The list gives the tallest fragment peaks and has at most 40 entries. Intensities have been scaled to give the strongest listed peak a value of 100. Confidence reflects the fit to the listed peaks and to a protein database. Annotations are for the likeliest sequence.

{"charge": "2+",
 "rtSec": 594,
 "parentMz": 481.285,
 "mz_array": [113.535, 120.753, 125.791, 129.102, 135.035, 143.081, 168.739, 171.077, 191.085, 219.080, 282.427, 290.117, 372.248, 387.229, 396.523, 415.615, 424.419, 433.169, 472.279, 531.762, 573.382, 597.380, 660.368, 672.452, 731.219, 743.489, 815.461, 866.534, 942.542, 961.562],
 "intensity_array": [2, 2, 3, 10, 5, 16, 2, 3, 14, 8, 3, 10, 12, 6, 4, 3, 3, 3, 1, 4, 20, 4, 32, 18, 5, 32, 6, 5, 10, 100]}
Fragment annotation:
m/z 573.382: y(5)
m/z 672.452: y(6) +V
m/z 743.489: y(7) +A
m/z 372.248: y(7)²⁺
m/z 219.080: b(2) +SM
m/z 290.117: b(3) +A
m/z 815.461: b(8)
m/z 129.102: y(1)-H2O
m/z 191.085: a(2)
m/z 472.279: precursor-H2O²⁺
m/z 961.562: precursor
Potential peptides:
1. SMAVAARKK (confidence 98%)
Mods: none | Formula: C40H76N14O11S | Theoretical neutral mass: 960.5539 Da | Intensity explained: 67% | Bonds covered: 4 of 8 | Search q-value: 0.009 | Protein match: Myosin-9 (MYH9, P35579) | Residues: 1606-1614 | Species: Homo sapiens | Precursor neutral mass: 960.555 Da | Residues the ladder does not order: S1-M2, A5-K8

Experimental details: This one is from Homo sapiens. Recorded for this sample: material: primary tumor tissue (colon); clinical group: colorectal adenocarcinoma; extract: HLA class I peptides (W6/32 immunoprecipitation). Was there a digestion step? No, the peptides were measured without protease treatment. The peptides were measured on Orbitrap Ascend.